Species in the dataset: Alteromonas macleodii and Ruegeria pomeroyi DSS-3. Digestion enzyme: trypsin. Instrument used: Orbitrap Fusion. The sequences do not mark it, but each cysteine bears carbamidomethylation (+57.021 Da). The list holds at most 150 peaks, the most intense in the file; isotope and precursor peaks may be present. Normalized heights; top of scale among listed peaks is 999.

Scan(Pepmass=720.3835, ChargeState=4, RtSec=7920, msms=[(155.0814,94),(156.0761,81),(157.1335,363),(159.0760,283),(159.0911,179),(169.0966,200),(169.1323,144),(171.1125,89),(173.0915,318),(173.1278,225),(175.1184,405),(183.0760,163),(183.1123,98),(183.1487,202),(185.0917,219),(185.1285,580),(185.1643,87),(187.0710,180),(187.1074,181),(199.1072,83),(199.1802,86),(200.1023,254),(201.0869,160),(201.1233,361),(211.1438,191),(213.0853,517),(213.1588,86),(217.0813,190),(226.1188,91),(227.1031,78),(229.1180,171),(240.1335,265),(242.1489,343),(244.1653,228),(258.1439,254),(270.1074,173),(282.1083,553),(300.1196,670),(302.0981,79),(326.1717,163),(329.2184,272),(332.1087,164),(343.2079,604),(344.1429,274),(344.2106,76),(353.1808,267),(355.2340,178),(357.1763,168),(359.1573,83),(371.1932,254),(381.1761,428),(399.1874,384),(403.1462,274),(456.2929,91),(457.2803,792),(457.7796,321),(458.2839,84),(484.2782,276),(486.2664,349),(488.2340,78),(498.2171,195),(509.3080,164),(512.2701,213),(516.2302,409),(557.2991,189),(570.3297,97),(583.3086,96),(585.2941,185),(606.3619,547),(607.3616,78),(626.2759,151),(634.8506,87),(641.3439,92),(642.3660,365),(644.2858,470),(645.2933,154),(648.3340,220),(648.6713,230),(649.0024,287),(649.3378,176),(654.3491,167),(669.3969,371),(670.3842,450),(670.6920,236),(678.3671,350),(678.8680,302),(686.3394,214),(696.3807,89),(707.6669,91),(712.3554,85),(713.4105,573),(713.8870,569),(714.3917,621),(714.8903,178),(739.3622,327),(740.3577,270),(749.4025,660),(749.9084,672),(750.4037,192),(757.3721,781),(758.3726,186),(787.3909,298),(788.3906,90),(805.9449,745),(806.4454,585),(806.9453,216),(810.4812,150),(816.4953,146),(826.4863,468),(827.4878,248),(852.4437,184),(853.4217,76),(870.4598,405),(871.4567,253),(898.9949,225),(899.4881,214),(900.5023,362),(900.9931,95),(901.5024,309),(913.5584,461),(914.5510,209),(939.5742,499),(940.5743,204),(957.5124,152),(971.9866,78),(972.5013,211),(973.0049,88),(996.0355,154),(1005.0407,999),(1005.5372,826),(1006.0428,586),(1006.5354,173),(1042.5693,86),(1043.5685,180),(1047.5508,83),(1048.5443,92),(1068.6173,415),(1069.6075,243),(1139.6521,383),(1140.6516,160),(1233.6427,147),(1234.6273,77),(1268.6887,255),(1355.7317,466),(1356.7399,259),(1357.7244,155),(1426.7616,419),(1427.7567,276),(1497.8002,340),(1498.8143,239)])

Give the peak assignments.
y4 = 486.2664, y5 = 642.3660, y6 = 713.4105, y7 = 826.4863, y8 = 939.5742, y9 = 1068.6173, y10 = 1139.6521, y10 2+ = 570.3297, y11 = 1268.6887, y11 2+ = 634.8506, y12 = 1355.7317, y12 2+ = 678.3671, y13 = 1426.7616, y13 2+ = 713.8870, y14 = 1497.8002, y14 2+ = 749.4025, y15 2+ = 805.9449, y17 2+ = 898.9949, y19 2+ = 1005.0407, b2 = 173.0915, b4 = 403.1462, b5 = 516.2302, b6 = 644.2858, b7 = 757.3721, b8 = 870.4598, y2-NH3 = 258.1439, y6-NH3 = 696.3807, y19-H2O 2+ = 996.0355, b2-H2O = 155.0814, b3-H2O = 270.1074, b5-H2O = 498.2171, b6-H2O = 626.2759, b7-H2O = 739.3622, b8-H2O = 852.4437, b8-NH3 = 853.4217, a5 = 488.2340, internal LA-CO = 157.1335, internal AS = 159.0760, internal SV-H2O = 169.0966, internal EA-H2O = 183.0760, internal IP-CO = 183.1487, internal PD-CO = 185.0917, internal LA = 185.1285, internal VL-CO = 185.1643, internal SV = 187.1074, internal EA = 201.0869, internal DI-CO = 201.1233, internal IP = 211.1438, internal PD = 213.0853, internal VL = 213.1588, internal TD = 217.0813, internal DI = 229.1180, internal IQ = 242.1489, internal PDS-H2O = 282.1083, internal PDS = 300.1196, internal IPD = 326.1717, internal TDD = 332.1087, internal DDI = 344.1429, internal IQL = 355.2340, internal DIQ = 357.1763, internal AASE = 359.1573, internal PDSV = 399.1874, internal PDSVL = 512.2701, internal PDSVLA = 583.3086, b6 isotope = 645.2933, y12 2+ isotope = 678.8680, y13 2+ isotope = 714.3917, y13 2+ 2nd isotope = 714.8903, y14 2+ isotope = 749.9084, y14 2+ 2nd isotope = 750.4037, b7 isotope = 758.3726, y15 2+ isotope = 806.4454, y15 2+ 2nd isotope = 806.9453, y7 isotope = 827.4878, b8 isotope = 871.4567, y8 isotope = 940.5743, y19 2+ isotope = 1005.5372, y19 2+ 2nd isotope = 1006.0428, y10 isotope = 1140.6516, y12 isotope = 1356.7399, y13 isotope = 1427.7567, y14 isotope = 1498.8143

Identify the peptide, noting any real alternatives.
ATDDIQLIPDSVLAASEAELLARPNQK
Chance of being right: 99%
Alternative assignments: n/a